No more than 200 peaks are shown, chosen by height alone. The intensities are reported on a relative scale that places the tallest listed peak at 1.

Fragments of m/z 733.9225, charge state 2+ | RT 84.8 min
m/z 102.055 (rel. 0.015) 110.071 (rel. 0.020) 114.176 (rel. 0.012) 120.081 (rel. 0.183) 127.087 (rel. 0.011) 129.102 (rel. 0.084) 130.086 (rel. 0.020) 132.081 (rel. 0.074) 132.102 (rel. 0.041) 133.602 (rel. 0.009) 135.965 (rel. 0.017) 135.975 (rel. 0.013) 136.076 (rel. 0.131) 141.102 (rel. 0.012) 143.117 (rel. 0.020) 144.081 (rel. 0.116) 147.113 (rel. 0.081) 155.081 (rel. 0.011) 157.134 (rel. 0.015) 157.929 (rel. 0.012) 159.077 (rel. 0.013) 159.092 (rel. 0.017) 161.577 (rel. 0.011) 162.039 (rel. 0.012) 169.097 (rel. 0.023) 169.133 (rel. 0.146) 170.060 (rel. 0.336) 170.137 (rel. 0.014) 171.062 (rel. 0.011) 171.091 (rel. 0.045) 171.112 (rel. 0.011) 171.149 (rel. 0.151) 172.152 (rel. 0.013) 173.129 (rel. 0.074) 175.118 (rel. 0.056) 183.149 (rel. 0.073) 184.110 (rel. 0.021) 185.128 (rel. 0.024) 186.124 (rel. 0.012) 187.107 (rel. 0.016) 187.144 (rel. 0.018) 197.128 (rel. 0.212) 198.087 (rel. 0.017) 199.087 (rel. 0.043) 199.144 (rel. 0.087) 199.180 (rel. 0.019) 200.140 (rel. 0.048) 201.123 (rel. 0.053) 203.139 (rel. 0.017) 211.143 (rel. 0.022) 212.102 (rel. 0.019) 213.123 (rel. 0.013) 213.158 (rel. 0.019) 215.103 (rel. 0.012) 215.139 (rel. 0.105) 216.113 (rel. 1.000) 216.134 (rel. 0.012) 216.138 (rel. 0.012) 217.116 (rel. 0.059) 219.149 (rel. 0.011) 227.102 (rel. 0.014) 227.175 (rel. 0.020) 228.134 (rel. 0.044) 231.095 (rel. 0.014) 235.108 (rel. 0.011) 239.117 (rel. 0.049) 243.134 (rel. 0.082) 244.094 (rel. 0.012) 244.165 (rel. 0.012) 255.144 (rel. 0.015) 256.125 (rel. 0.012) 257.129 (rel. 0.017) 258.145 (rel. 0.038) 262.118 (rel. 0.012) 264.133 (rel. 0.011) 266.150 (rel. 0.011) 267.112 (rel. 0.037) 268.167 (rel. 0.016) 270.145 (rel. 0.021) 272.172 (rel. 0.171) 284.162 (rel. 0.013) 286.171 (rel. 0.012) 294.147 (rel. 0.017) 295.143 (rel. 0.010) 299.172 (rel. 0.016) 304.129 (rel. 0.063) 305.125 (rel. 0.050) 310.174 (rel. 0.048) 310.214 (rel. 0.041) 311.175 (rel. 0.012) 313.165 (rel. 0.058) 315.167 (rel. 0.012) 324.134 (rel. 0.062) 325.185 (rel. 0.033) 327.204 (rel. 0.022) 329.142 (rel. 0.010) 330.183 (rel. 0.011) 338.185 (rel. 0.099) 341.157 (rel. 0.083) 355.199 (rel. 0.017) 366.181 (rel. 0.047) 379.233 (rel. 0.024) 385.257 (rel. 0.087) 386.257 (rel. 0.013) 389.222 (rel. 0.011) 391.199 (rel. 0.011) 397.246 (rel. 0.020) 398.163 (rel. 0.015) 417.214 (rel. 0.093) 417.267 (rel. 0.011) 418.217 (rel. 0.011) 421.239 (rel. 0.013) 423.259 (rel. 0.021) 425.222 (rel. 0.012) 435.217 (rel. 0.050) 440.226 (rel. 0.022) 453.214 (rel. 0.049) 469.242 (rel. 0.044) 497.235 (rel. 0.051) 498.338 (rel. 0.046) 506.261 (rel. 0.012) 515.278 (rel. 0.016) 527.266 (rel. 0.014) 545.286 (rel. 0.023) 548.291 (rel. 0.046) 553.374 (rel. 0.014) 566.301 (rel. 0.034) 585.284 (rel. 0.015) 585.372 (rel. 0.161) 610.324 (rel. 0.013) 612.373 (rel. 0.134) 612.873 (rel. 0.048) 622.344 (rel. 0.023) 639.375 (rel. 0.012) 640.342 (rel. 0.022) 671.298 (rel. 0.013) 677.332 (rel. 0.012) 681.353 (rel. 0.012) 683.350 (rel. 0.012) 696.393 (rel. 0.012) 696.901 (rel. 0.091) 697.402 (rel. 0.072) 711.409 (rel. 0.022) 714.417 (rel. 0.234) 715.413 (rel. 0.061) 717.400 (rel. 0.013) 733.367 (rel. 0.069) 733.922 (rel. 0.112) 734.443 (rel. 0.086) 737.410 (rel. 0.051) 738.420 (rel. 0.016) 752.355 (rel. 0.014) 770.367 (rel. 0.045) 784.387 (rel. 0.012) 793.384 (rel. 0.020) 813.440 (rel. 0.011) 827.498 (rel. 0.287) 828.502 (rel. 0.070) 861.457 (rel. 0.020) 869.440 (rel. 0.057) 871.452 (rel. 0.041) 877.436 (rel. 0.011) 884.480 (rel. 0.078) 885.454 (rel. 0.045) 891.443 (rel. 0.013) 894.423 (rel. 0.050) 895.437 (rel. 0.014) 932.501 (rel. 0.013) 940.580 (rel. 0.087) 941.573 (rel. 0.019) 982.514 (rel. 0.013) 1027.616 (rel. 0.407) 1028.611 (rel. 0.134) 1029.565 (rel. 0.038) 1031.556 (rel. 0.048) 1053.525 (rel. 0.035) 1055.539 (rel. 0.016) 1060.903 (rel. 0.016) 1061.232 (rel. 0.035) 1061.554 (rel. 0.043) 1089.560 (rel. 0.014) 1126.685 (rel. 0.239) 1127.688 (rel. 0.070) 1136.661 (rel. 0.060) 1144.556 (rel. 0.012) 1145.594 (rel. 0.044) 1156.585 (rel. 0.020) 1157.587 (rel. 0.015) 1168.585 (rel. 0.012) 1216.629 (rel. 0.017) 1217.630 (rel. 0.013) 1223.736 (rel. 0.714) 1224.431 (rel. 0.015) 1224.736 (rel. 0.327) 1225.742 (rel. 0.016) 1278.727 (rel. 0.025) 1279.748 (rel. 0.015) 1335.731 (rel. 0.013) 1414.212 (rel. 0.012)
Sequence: [Carbamidomethyl]-WPVSLLESILPR
Confidence: 85%
Modifications: carbamidomethylation on the N-terminus; Molecular formula: C69H111N17O18; Organism: Psylliodes chrysocephalus; Precursor neutral mass: 1465.830 Da; Order taken from the database: none
Peak labels: 175.118 y1; 272.172 y2; 385.257 y3; 498.338 y4; 585.372 y5; 714.417 y6; 827.498 y7; 940.580 y8; 1027.616 y9; 1126.685 y10; 1223.736 y11; 612.373 y11^2+; 341.157 b2; 440.226 b3; 527.266 b4; 640.342 b5; 255.144 y2-NH3; 696.393 y6-H2O; 622.344 b5-H2O; 216.113 a1; 313.165 a2; 733.922 prec^2+; 169.097 int(VS-H2O); 169.133 int(PV-CO); 173.129 int(SL-CO); 183.149 int(LP-CO); 187.107 int(VS); 197.128 int(PV); 199.180 int(LL-CO); 201.123 int(SL); 211.143 int(LP); 215.139 int(LE-CO); 227.175 int(LL); 243.134 int(LE); 266.150 int(PVS-H2O); 284.162 int(PVS); 397.246 int(PVSL); 639.375 int(PVSLLE); 102.055 Imm-E; 159.092 Imm-W; 170.137 int(PV-CO) isotope; 217.116 a1 isotope; 386.257 y3 isotope; 612.873 y11^2+ isotope; 828.502 y7 isotope; 1028.611 y9 isotope; 1127.688 y10 isotope; 1224.736 y11 isotope; 1225.742 y11 2nd isotope

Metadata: Source organism: Psylliodes chrysocephalus. Sample details: material: whole body, adult females (pool of 4). The proteins underwent trypsin digestion. Spectra were recorded on Q Exactive using HCD fragmentation.